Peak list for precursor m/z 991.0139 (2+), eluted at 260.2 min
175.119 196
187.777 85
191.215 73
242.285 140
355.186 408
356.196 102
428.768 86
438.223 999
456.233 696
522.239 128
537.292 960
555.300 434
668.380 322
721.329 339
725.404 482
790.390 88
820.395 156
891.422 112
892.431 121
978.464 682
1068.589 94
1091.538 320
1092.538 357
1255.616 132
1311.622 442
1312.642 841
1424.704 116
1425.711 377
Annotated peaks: 175.119 (y1 +R) | 522.239 (y4 +SME) | 892.431 (y8) | 1092.538 (y10 +IS) | 1255.616 (y11 +Y) | 1312.642 (y12 +G) | 1425.711 (y13 +L)
Putative IDs:
#1 LLETVLGYISAVAQ(+0.98)SMER - fairly confident
Mods: deamidation on Q14; Chemical formula: C87H145N21O29S; Calculated monoisotopic mass: 1980.0238 Da; Explained intensity: 23%; Cleavages seen: 7 of 17; Measured neutral mass: 1980.013 Da; Order not fixed by the main ion series: L1-V5, I9-S10, A11-Q14, S15-E17

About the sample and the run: The specimen is from Homo sapiens. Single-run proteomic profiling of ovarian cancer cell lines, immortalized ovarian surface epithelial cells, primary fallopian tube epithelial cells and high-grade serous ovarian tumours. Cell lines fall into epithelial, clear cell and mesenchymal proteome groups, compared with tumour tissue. Experimental condition: material: cell line; strain: OVSAHO. Cleavage enzyme: trypsin. These are HCD spectra.